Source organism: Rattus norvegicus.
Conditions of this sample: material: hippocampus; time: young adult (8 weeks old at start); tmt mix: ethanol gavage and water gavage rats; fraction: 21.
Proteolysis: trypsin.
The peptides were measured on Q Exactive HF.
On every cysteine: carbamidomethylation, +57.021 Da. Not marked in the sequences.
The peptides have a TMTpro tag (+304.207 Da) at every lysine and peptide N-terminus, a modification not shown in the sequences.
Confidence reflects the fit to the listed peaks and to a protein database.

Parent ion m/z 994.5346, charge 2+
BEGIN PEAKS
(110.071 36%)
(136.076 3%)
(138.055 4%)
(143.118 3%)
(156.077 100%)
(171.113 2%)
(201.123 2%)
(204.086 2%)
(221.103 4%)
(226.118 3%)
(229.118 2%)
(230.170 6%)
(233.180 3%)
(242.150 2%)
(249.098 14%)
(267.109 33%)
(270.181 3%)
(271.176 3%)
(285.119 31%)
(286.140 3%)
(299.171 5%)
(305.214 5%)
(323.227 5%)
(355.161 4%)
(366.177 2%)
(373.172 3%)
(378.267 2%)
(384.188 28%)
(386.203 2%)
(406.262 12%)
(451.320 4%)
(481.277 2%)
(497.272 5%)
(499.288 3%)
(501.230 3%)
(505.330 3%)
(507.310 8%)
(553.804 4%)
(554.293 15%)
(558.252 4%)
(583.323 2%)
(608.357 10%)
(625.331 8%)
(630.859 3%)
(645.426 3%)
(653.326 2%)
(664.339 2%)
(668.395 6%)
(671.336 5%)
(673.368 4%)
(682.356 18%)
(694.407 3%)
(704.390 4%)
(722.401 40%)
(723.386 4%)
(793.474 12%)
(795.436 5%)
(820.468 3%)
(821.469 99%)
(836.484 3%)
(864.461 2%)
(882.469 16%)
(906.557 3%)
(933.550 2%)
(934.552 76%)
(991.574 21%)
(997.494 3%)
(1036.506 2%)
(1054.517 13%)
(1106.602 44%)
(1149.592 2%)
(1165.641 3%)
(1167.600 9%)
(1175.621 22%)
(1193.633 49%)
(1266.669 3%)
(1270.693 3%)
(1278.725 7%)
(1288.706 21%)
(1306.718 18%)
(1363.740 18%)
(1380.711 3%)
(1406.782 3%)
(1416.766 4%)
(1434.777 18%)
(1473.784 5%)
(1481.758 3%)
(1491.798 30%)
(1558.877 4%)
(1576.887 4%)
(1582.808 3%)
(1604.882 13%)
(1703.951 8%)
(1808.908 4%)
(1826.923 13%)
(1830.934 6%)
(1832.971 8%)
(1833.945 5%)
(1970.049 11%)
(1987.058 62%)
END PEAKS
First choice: TTTNVLGDSLGAGIVEH
Assignment confidence: very strong, 99%
Modified residues: only the fixed ones
Chemical formula: C79[13C]7H143N21[15N]2O30
Calculated monoisotopic mass: 1987.0547 Da
Error: -0.0 ppm
Explained intensity: 80%
Cleavages seen: 16 of 16
Organism: Rattus norvegicus
Precursor neutral mass: 1987.055 Da
Termini: one end was not made by the enzyme
Order not fixed by the main ion series: none
Peak assignments:
156.077	y1
821.469	b5
934.552	b6
1193.633	b9
1106.602	b8
722.401	b4
110.071	imm. H
267.109	y2-H2O
285.119	y2
1491.798	b13
384.188	y3
1175.621	b9-H2O
991.574	b7
1288.706	b10-H2O
1306.718	b10
682.356	y7
1363.740	b11
1434.777	b12
882.469	y9
554.293	y5
1054.517	y11
1604.882	b14
406.262	b1
793.474	a5
608.357	b3
1167.600	y12
507.310	b2
625.331	y6
1703.951	b15
1278.725	a10
305.214	whole tag
497.272	y4
795.436	y8
299.171	internal-LGAG
1473.784	b13-H2O
1576.887	a14
704.390	b4-H2O
1416.766	b12-H2O
1406.782	a12
286.140	internal-LGD
997.494	y10
1165.641	a9
1582.808	y16
143.118	internal-LG-CO
906.557	a6
373.172	internal-LGDS
1380.711	y14
1266.669	y13
694.407	a4
1481.758	y15
270.181	internal-VLG
1036.506	y11-H2O
1149.592	y12-H2O
864.461	y9-H2O
171.113	internal-LG
229.118	internal-VE
366.177	y3-H2O
242.150	internal-LGA
201.123	internal-SL
664.339	y7-H2O
378.267	a1